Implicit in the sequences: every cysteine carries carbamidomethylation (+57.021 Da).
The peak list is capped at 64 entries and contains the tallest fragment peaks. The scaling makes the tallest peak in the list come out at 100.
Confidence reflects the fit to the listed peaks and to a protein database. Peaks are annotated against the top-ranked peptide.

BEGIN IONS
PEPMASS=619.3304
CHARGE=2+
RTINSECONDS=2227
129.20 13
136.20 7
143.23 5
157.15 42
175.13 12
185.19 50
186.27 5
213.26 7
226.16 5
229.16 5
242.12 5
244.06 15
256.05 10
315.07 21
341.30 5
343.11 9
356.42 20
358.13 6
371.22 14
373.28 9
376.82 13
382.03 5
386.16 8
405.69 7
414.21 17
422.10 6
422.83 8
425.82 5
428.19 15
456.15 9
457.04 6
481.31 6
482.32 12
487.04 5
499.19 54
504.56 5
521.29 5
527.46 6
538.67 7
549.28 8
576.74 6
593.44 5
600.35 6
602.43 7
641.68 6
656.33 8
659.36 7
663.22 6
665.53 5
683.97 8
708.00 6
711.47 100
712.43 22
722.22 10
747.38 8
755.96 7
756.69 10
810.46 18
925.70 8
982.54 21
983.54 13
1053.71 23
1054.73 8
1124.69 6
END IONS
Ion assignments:
| m/z | ion |
|---|---|
| 175.13 | y1 |
| 371.22 | y3 |
| 499.19 | y4 |
| 711.47 | y6 |
| 356.42 | y6++ |
| 810.46 | y7 |
| 405.69 | y7++ |
| 982.54 | y9 |
| 1053.71 | y10 |
| 1124.69 | y11 |
| 185.19 | b2 |
| 256.05 | b3 |
| 428.19 | b5 |
| 481.31 | y4-H2O |
| 482.32 | y4-NH3 |
| 157.15 | a2 |
| 712.43 | y6 isotope |
| 983.54 | y9 isotope |
| 1054.73 | y10 isotope |
Proposed peptides:
- IAAGDVPDQPVR 99%
PTMs: none; Formula: C53H88N16O18; Calculated monoisotopic mass: 1236.6463 Da; Mass error: -0.0 ppm; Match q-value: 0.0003; Residues the ladder does not order: G4-D5, P7-D8, P10-V11

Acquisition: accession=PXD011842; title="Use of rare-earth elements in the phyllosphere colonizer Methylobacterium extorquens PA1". Origin (species): Methylorubrum extorquens PA1. The sample: strain: PA1; material: bacterial cells. The protease used was trypsin. Instrument = Orbitrap Fusion; fragmentation = HCD. Low-resolution MS/MS; allow 0.5 m/z on fragment masses.